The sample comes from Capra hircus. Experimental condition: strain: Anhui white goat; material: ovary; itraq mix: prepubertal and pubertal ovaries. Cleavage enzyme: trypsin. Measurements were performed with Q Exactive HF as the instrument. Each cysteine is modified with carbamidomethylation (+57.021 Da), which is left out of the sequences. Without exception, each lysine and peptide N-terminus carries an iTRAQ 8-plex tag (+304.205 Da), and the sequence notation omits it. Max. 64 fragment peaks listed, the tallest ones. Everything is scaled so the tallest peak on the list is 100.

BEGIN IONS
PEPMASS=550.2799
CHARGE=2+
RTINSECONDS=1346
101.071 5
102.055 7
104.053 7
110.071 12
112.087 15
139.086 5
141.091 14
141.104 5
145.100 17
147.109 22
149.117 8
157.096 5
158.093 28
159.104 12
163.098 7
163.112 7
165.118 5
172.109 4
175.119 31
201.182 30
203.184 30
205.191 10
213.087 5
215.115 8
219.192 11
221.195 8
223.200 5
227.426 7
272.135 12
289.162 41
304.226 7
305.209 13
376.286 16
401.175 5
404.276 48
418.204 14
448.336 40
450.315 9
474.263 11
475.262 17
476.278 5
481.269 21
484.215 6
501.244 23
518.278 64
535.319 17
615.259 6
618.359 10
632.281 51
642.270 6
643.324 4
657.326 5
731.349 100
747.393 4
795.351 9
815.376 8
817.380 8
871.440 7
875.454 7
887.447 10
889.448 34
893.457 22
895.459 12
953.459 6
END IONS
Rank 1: VMM[Oxidation]EGGR
Posterior probability: 90%
Close rivals: VM[Oxidation]MEGGR - 5%
These differ only in where the modification sits.
Mods: oxidation on M3 | Molecular formula: C37[13C]7H78N13[15N]O14S2 | Theoretical neutral mass: 1098.5469 Da | Error: -1.5 ppm | Share of listed intensity explained: 39% | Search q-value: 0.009 | Precursor neutral mass: 1098.545 Da | Order not fixed by the main ion series: none
Peak labels under the best match:
mz,ion
175.119,y1
289.162,y3
418.204,y4
404.276,b1
535.319,b2
158.093,y1-NH3
215.115,y2-NH3
272.135,y3-NH3
401.175,y4-NH3
501.244,y5-CH4SO
632.281,y6-CH4SO
618.359,b3-CH4SO
376.286,a1
518.278,p-CH4SO 2+
102.055,imm. E
104.053,imm. M
112.087,imm. R-NH3